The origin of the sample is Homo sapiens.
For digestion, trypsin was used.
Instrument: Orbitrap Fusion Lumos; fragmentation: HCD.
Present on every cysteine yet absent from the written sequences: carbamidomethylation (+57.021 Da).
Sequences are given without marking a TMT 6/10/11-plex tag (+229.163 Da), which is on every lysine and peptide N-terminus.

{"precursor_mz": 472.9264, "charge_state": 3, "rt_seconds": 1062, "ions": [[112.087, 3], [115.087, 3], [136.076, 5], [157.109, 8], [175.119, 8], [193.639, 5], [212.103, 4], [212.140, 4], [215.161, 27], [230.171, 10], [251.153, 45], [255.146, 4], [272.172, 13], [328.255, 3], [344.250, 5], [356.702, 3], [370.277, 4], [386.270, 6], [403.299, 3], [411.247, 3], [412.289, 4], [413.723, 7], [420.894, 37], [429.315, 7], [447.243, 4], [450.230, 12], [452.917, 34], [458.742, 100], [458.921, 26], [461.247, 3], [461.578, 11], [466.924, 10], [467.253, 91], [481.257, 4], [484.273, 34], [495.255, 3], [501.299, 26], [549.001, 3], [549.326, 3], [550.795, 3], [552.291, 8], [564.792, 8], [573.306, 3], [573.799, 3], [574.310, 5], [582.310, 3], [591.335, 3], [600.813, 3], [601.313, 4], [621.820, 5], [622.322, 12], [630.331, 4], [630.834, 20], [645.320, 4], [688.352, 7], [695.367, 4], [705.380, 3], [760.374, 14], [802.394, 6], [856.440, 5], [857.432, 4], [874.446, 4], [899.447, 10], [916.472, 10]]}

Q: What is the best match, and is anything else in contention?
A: RDPNNYRPR (0.99)

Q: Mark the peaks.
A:
  175.119 y1
  272.172 y2
  591.335 y4
  705.380 y5
  916.472 y7
  458.742 y7^2+
  386.270 b1
  193.639 b1^2+
  501.299 b2
  251.153 b2^2+
  356.702 b4^2+
  413.723 b5^2+
  495.255 b6^2+
  573.306 b7^2+
  157.109 y1-H2O
  255.146 y2-NH3
  411.247 y3-NH3
  574.310 y4-NH3
  688.352 y5-NH3
  802.394 y6-NH3
  899.447 y7-NH3
  450.230 y7-NH3^2+
  484.273 b2-NH3
  695.367 b4-NH3
  564.792 b7-NH3^2+
  466.924 prec-H2O^3+
  467.253 prec-NH3^3+
  212.103 int PN
  112.087 imm R-NH3
  136.076 imm Y
  230.171 cleaved tag

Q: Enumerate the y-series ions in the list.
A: y1, y2, y4, y5 and y7.